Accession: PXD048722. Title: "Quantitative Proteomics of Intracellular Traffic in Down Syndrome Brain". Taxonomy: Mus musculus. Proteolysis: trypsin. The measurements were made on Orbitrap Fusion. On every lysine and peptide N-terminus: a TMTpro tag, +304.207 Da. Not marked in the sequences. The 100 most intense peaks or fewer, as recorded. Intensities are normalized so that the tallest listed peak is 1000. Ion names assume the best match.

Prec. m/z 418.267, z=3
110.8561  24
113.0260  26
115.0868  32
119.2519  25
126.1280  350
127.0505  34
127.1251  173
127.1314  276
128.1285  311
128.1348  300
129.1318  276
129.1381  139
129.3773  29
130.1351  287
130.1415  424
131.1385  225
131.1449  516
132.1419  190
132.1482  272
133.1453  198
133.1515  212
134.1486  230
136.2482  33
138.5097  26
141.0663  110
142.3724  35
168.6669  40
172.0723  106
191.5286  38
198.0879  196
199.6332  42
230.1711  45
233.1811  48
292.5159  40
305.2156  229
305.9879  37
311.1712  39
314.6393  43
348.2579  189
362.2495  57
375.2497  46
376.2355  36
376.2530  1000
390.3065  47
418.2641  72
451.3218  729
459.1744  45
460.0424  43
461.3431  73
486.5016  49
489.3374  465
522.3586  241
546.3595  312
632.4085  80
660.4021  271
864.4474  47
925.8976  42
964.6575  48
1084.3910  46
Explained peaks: 126.1280: reporter ion | 127.1251: reporter ion | 127.1314: reporter ion | 128.1285: reporter ion | 128.1348: reporter ion | 129.1318: reporter ion | 129.1381: reporter ion | 130.1351: reporter ion | 130.1415: reporter ion | 131.1385: reporter ion | 131.1449: reporter ion | 132.1419: reporter ion | 132.1482: reporter ion | 133.1453: reporter ion | 133.1515: reporter ion | 134.1486: reporter ion | 172.0723: internal GN | 305.2156: cleaved tag | 348.2579: a(1) | 376.2530: b(1) | 451.3218: y(1) | 461.3431: a(2) | 489.3374: b(2) | 522.3586: y(2) | 546.3595: b(3) | 632.4085: a(4) | 660.4021: b(4)
Putative IDs:
1. AIGNAAK (confidence 98%)
Molecular formula: C43[13C]14H99N11[15N]4O15
Theoretical neutral mass: 1251.7796 Da
Bond coverage: 6 of 6
Protein: Heat shock 70 kDa protein 4L (Hspa4l, P48722)
Protein's organism: Mus musculus
Neutral mass: 1251.779 Da
Residues whose order the peaks leave open: none